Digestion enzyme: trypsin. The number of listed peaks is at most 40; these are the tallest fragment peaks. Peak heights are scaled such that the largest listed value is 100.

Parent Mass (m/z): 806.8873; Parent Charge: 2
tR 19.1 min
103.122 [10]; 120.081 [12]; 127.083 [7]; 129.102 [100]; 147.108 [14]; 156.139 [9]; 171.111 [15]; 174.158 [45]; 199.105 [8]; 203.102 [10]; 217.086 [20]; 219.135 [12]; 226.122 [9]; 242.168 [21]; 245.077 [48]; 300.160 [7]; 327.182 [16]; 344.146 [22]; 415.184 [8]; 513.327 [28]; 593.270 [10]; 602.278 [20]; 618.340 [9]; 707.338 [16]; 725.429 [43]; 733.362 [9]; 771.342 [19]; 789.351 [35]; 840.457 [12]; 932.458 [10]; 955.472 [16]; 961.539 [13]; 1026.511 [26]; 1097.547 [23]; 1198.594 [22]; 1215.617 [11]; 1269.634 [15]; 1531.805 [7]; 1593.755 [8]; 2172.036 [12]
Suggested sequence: DEVATAADDPDGPVIK (prob. 0.99)
PTMs: none
Elemental formula: C68H109N17O28
Share of listed intensity explained: 47%
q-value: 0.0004
Interpreted peaks:
725.43 → y7
840.46 → y8
955.47 → y9
1026.51 → y10
1097.55 → y11
1198.59 → y12
1269.63 → y13
245.08 → b2
344.15 → b3
415.18 → b4
129.10 → y1-H2O
217.09 → a2